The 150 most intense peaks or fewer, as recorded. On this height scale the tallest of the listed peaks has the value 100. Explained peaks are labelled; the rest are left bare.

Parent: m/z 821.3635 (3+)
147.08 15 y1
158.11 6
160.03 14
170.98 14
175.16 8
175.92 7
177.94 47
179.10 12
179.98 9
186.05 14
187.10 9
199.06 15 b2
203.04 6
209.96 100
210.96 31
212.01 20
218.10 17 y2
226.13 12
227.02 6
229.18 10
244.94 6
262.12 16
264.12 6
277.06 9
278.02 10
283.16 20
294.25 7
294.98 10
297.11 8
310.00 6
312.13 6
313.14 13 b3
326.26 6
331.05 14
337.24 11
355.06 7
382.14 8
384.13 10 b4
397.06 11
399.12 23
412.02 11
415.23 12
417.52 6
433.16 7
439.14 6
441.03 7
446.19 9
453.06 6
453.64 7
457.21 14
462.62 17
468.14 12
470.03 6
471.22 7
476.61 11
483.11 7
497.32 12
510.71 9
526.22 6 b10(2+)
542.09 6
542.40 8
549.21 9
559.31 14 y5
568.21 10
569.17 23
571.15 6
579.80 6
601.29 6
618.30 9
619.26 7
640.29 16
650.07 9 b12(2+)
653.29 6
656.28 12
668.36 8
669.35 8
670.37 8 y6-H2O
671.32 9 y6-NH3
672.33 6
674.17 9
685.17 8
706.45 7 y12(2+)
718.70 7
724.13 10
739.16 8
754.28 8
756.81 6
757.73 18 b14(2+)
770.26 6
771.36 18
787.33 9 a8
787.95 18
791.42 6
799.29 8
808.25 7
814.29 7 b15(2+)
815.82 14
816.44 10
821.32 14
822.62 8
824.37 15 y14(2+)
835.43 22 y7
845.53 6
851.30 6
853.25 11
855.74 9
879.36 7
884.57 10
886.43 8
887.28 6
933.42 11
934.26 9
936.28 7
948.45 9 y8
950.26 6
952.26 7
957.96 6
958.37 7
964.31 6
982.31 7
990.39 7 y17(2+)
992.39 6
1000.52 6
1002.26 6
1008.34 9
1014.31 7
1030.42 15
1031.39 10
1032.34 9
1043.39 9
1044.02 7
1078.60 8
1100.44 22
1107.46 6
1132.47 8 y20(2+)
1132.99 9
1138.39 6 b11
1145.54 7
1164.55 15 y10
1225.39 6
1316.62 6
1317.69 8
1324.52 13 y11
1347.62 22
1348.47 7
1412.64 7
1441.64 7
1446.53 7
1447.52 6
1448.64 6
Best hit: TPNAVDGC(cam)HVSC(cam)SELM(ox)ENNIAK (confident, 99%)
Modifications: carbamidomethylation on C8, carbamidomethylation on C12 and oxidation on M16; Elemental formula: C98H160N30O38S3; Monoisotopic mass: 2461.0672 Da; Intensity explained: 16%; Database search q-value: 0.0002; Neutral mass: 2461.069 Da; Stretches of unproven order: T1-P2, D6-C8, H9-V10, S13-E14, M16-E17, N18-I20

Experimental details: Digestion: trypsin. Fragmented using HCD. MS2 resolution: low (0.5 m/z tolerance).